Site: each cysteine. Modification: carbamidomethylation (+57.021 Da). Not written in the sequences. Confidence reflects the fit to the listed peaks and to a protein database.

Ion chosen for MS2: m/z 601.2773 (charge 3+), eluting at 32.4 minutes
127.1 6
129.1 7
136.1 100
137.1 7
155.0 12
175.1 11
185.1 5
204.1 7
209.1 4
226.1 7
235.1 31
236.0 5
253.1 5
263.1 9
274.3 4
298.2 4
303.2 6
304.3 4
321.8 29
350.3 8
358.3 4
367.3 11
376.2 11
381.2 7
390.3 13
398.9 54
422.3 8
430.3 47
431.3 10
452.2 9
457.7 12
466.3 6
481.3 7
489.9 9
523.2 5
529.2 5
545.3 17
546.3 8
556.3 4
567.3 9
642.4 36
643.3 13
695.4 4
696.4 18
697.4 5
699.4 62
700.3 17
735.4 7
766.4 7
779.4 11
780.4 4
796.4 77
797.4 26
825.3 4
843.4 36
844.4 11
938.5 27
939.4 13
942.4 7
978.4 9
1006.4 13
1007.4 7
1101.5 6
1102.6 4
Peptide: GSVAHDEM[Oxidation]YPGPDGVVR
ID confidence: 0.99
Mods: oxidation on M8
Calculated monoisotopic mass: 1800.8101 Da
Explained intensity: 69%
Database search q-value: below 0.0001
Protein match: Chorismate synthase (aroC, A0QWQ9)
Position in protein: 273-289
Protein's organism: Mycolicibacterium smegmatis
Measured neutral mass: 1800.810 Da
Annotated peaks:
imm Y: 136.1
y8+: 796.4
y7+: 699.4
y8++: 398.9
y4+: 430.3
y6+: 642.4
b8+: 843.4
y6++: 321.8
y8+ isotope: 797.4
b7+: 696.4
y7+ isotope: 700.3
y5+: 545.3
b9+: 1006.4
y6+ isotope: 643.3
b8+ isotope: 844.4
y1+: 175.1
y4+ isotope: 431.3
b6+: 567.3
b5+: 452.2
y7++: 350.3
b8++: 422.3
y5+ isotope: 546.3
b3-H2O+: 226.1
b9+ isotope: 1007.4
y13-H2O++: 735.4
b2-H2O+: 127.1
b7+ isotope: 697.4
b8-H2O+: 825.3
y2+: 274.3

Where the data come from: The sample derives from Mycolicibacterium smegmatis. Experimental condition: material: whole cells; medium: Middlebrook 7H9; time: mid-exponential phase (OD600 0.8); genotype: nagA deletion mutant. For digestion, trypsin was used. Data acquired on Orbitrap Fusion. The fragment scans are low resolution (about ±0.5 m/z).